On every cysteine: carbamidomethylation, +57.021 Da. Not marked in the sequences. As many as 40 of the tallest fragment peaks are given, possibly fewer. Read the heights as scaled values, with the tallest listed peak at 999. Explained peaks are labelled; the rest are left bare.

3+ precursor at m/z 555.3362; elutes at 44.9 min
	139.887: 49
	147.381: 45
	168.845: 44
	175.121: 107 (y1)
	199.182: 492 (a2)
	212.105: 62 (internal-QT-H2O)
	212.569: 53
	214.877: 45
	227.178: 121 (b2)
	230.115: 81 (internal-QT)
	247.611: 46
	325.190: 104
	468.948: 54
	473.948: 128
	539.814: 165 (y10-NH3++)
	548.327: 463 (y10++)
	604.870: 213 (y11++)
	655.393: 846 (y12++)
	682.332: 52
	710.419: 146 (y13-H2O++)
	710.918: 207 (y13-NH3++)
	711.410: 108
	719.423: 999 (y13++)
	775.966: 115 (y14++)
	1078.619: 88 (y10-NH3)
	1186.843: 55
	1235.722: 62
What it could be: {"LLQTLPQLRNVGGVR": "good, 90%"}
Monoisotopic mass: 1662.9893 Da | Error: -1.5 ppm | Intensity explained: 83% | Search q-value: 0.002 | Observed mass: 1662.987 Da

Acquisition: The protein sample was treated with trypsin for digestion. For these measurements the instrument was Orbitrap Exploris 480 and fragmentation was done by HCD.